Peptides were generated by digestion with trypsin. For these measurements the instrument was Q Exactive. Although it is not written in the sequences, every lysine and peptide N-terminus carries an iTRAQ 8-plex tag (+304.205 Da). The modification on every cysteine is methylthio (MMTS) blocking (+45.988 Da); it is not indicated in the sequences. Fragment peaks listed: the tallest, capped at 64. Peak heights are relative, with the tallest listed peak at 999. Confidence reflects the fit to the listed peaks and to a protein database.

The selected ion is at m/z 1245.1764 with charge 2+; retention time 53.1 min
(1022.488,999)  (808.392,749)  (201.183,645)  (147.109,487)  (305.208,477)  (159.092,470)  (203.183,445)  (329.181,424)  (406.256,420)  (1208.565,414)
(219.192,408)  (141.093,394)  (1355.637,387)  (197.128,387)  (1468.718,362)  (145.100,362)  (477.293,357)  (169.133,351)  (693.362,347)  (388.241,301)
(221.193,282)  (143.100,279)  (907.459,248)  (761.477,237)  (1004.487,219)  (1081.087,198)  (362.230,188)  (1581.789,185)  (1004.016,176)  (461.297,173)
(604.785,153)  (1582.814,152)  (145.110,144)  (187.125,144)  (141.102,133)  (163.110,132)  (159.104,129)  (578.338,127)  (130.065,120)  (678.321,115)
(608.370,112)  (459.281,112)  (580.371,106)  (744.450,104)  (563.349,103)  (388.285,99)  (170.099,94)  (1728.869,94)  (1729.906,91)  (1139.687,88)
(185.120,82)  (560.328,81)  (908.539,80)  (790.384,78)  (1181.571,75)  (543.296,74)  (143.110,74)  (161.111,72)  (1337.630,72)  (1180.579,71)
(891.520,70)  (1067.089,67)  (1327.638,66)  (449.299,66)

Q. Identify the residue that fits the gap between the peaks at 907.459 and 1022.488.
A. Gap of 115.029 observed, consistent with residue mass 115.027 for aspartate (D).

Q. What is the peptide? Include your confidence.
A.
#1 TATDDVDWFLLFKPVN (prob. 0.99)

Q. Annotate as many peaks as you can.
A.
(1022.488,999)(b7)  (808.392,749)(b5)  (201.183,645)(none)  (147.109,487)(none)  (305.208,477)(whole tag)  (159.092,470)(imm W)  (203.183,445)(none)  (329.181,424)(y3)  (406.256,420)(b1)  (1208.565,414)(b8)
(219.192,408)(none)  (141.093,394)(none)  (1355.637,387)(b9)  (197.128,387)(PV internal)  (1468.718,362)(b10)  (145.100,362)(none)  (477.293,357)(b2)  (169.133,351)(PV-CO internal)  (693.362,347)(b4)  (388.241,301)(none)
(221.193,282)(none)  (143.100,279)(none)  (907.459,248)(b6)  (761.477,237)(y4)  (1004.487,219)(b7-H2O)  (1081.087,198)(b13(2+))  (362.230,188)(none)  (1581.789,185)(b11)  (1004.016,176)(none)  (461.297,173)(none)
(604.785,153)(none)  (1582.814,152)(none)  (145.110,144)(none)  (187.125,144)(none)  (141.102,133)(none)  (163.110,132)(none)  (159.104,129)(none)  (578.338,127)(b3)  (130.065,120)(none)  (678.321,115)(none)
(608.370,112)(none)  (459.281,112)(b2-H2O)  (580.371,106)(FK internal)  (744.450,104)(y4-NH3)  (563.349,103)(none)  (388.285,99)(none)  (170.099,94)(none)  (1728.869,94)(b12)  (1729.906,91)(none)  (1139.687,88)(none)
(185.120,82)(none)  (560.328,81)(b3-H2O)  (908.539,80)(y5)  (790.384,78)(b5-H2O)  (1181.571,75)(none)  (543.296,74)(none)  (143.110,74)(none)  (161.111,72)(none)  (1337.630,72)(b9-H2O)  (1180.579,71)(none)
(891.520,70)(y5-NH3)  (1067.089,67)(none)  (1327.638,66)(a9)  (449.299,66)(a2)